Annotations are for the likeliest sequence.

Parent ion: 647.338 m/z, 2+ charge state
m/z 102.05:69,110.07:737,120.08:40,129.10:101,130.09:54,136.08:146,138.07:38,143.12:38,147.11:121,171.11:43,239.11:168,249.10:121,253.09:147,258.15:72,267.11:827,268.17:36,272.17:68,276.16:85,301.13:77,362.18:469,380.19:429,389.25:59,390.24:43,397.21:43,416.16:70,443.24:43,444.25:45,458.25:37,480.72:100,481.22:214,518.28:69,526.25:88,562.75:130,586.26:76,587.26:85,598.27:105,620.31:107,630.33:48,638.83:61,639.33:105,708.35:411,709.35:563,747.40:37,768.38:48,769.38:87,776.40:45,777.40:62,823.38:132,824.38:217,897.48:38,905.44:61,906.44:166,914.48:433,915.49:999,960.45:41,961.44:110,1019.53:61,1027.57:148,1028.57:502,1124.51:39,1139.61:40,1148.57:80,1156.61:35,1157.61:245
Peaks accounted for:
| m/z | ion |
|---|---|
| 102.05 | Imm-E |
| 110.07 | Imm-H |
| 129.10 | y(1)-H2O |
| 130.09 | y(1)-NH3 |
| 147.11 | y(1) |
| 239.11 | a(2) |
| 249.10 | b(2)-H2O |
| 258.15 | y(2)-H2O |
| 267.11 | b(2) |
| 268.17 | int(PAV) |
| 276.16 | y(2) |
| 362.18 | b(3)-H2O |
| 380.19 | b(3) |
| 397.21 | int(PAVE) |
| 518.28 | y(4) |
| 526.25 | int(PAVEE) |
| 638.83 | parent-NH3(2+) |
| 639.33 | int(PAVEEL) |
| 776.40 | b(7) |
| 905.44 | b(8) |
| 914.48 | y(8) |
| 1027.57 | y(9) |
| 1156.61 | y(10) |
Likeliest peptide: HEIPAVEELEK
Chance of being right: 0.99
Formula: C57H92N14O20
Share of listed intensity explained: 44%
Backbone bonds with an ion: 7 of 10
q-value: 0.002
Protein match: Dissimilatory sulfite reductase alpha subunit (SAMN02745219_00872, A0A1M6D9M2)
Residues: 39-49
Precursor neutral mass: 1292.661 Da
Residues whose order the peaks leave open: P4-E7

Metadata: Sample conditions: organism: Desulfofundulus kuznetsovii; strain: TPOSR; material: cells; genotype: wild type; treatment: electron donor: lactate (control); dose: 20 mM; time: mid-exponential phase; setting: 55 °C. Digested with trypsin. The spectra come from Orbitrap Exploris 480, and fragmentation was by HCD.